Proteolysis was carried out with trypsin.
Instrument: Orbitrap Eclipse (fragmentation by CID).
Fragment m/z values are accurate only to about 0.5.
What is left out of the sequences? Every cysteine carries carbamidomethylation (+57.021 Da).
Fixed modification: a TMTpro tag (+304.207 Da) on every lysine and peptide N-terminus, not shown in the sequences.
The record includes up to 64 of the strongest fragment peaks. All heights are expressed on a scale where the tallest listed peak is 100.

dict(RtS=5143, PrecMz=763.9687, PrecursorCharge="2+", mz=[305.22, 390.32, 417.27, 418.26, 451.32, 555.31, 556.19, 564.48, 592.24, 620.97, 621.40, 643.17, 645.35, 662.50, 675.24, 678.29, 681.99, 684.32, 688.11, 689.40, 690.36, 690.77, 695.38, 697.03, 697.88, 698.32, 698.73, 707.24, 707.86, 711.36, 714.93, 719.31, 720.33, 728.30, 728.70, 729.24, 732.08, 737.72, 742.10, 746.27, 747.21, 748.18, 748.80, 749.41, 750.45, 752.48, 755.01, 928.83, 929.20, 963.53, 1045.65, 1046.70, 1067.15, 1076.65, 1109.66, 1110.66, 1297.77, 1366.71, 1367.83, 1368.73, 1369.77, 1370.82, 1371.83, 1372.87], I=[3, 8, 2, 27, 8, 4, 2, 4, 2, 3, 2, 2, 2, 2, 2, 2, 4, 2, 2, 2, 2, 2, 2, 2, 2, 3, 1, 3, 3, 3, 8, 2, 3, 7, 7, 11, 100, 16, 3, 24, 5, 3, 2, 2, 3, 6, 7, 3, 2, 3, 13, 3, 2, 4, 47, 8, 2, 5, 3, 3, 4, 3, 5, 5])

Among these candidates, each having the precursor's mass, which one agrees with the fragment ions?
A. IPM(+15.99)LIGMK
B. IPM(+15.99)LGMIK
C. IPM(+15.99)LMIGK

Choice B, IPM(+15.99)LGMIK.

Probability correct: 0.98
Peak annotations: a1 at 390.32; b1 at 418.26; y1 at 451.32; y7++ at 555.31; y2 at 564.48; y4 at 752.48; precursor-H2O++ at 755.01; b6 at 963.53; b7 at 1076.65; y7 at 1109.66; y7 isotope at 1110.66